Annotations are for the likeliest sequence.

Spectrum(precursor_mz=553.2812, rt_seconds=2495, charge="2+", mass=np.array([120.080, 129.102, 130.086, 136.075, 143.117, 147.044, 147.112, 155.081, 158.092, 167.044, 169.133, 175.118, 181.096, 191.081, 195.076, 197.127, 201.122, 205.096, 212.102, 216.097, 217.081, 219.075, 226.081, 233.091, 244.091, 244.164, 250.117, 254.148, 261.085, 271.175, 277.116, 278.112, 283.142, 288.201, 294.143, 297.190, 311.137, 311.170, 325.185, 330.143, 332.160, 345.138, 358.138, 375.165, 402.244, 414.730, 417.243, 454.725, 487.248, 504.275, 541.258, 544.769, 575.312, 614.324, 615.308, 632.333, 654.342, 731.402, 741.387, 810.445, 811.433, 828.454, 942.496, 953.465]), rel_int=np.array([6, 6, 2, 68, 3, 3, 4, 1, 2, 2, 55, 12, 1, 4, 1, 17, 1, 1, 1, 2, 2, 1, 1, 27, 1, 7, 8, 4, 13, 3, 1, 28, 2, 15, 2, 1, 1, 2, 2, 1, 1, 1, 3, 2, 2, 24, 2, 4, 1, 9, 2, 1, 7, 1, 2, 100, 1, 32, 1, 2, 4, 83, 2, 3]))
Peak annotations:
632.33: y6
828.45: y8
136.08: immonium Y
169.13: PV-CO internal
731.40: y7
278.11: b2
414.73: y8^2+
197.13: PV internal
288.20: y2
261.09: b2-NH3
175.12: y1
504.28: y4
250.12: a2
575.31: y5
254.15: PVG internal
811.43: y8-NH3
358.14: b3-NH3
271.18: y2-NH3
810.45: y8-H2O
615.31: y6-NH3
325.19: PVGA internal
375.17: b3
158.09: y1-NH3
217.08: SE internal
311.17: NPV internal
942.50: y9
417.24: y3
541.26: PVGASE internal
216.10: GAS internal
614.32: y6-H2O
212.10: NP internal
345.14: GASE internal
544.77: parent-NH3^2+
487.25: y4-NH3
Sequence: YNPVGASELR (confidence 99%)
Modified residues: none
Elemental formula: C48H76N14O16
Calculated monoisotopic mass: 1104.5564 Da
Mass error: -7.7 ppm
Matched intensity: 84%
Bonds covered: 9 of 9
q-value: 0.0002

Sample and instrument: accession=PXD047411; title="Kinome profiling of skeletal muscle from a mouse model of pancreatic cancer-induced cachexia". This one is from Mus musculus. The peptides result from digestion with trypsin. MS/MS on Q Exactive HF, fragmentation by HCD.